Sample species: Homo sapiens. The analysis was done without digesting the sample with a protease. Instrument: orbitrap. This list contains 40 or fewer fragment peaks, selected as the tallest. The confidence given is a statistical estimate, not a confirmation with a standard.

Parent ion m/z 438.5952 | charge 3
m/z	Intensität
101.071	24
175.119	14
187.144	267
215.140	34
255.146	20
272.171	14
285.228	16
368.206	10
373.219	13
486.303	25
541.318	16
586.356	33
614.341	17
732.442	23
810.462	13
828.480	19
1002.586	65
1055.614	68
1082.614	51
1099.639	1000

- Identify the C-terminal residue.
  Arginine, written R.

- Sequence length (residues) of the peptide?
  11 residues long.

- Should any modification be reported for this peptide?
  No modification to report.

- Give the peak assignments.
  y9: 1099.639
a2: 187.144
y8: 1002.586
y9-NH3: 1082.614
b2: 215.140
y4: 486.303
y6: 732.442
y2-NH3: 255.146
b7: 828.480
int. PNRFV: 614.341
y9-H2O^2+: 541.318
y1: 175.119
y2: 272.171
y3: 373.219
b7-H2O: 810.462
int. PNR: 368.206

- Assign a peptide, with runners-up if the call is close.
  TLPNRFVITPR, 99%